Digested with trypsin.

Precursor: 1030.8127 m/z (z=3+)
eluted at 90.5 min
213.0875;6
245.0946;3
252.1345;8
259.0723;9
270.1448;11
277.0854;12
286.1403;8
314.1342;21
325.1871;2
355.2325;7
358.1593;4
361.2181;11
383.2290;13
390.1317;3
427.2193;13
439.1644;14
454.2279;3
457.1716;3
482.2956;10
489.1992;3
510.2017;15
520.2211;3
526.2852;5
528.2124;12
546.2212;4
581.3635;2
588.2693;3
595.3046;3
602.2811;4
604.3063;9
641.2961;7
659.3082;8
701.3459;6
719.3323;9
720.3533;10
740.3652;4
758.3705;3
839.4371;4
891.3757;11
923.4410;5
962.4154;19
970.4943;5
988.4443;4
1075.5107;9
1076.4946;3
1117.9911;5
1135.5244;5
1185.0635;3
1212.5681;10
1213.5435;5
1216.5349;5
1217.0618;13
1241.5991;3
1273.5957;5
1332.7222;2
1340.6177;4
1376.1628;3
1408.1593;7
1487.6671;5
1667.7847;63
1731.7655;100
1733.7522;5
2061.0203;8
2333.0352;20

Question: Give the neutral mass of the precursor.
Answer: 3089.416 Da; that is (m/z − 1.00728) times 3.

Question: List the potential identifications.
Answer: EM[+15.9949]PTAIVVEEMIPM[+15.9949]FQHLAGDDQDSVR [98%]

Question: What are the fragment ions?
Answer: 1731.7655 y15, 2333.0352 y20, 962.4154 y9, 383.2290 internal-PTAI, 528.2124 b5-H2O, 277.0854 b2, 270.1448 internal-PTA, 361.2181 y3, 891.3757 y8, 1212.5681 y11, 482.2956 internal-PTAIV, 719.3323 y6, 259.0723 b2-H2O, 604.3063 y5, 1075.5107 y10, 252.1345 internal-PTA-H2O, 659.3082 b6, 641.2961 b6-H2O, 213.0875 b2-CH4SO, 1487.6671 y13, 1340.6177 y12, 358.1593 internal-VEE, 839.4371 b8-H2O, 546.2212 b5, 988.4443 y17²⁺, 740.3652 b7-H2O, 457.1716 b4-H2O, 758.3705 b7, 489.1992 internal-VEEM, 245.0946 internal-M[+15.9949]P, 390.1317 internal-EEM, 595.3046 b6-CH4SO, 520.2211 internal-PM[+15.9949]FQ, 581.3635 internal-PTAIVV

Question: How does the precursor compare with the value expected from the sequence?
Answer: The calculated m/z comes out at 1030.8121, for an error of +0.6 ppm.